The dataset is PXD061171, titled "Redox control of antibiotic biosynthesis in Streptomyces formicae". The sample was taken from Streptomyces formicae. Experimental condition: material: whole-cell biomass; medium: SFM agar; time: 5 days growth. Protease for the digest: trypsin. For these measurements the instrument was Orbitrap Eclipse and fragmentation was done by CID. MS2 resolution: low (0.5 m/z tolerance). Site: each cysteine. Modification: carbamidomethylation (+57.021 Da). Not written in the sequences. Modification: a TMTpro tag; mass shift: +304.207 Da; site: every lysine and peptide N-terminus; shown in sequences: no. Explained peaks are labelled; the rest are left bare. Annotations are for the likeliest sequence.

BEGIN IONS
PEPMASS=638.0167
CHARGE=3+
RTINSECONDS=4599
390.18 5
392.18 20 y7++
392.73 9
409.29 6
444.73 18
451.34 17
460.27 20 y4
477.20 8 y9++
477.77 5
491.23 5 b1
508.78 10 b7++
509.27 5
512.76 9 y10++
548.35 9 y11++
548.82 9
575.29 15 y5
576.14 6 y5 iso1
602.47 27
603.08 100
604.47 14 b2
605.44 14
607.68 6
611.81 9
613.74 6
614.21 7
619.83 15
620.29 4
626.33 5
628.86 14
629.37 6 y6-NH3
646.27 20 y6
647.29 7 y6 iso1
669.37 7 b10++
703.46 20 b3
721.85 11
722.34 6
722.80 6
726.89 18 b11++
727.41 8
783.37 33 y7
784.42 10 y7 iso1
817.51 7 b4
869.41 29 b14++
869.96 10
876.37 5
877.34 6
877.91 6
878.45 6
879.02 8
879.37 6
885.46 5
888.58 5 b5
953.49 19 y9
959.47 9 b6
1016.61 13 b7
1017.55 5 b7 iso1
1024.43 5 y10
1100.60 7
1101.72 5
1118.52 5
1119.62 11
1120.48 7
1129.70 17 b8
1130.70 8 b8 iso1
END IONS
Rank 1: WLVNAAGLHADAVDR (confidence 0.99)
Mods: only the fixed ones
Molecular formula: C79[13C]7H135N23[15N]2O24
Theoretical neutral mass: 1911.0287 Da
Precursor error: -0.2 ppm
Share of listed intensity explained: 47%
Cleavages seen: 12 of 14
Protein: Glycerol-3-phosphate dehydrogenase (KY5_7304, A0A291QL83)
Protein positions: 219-233
Species: Streptomyces formicae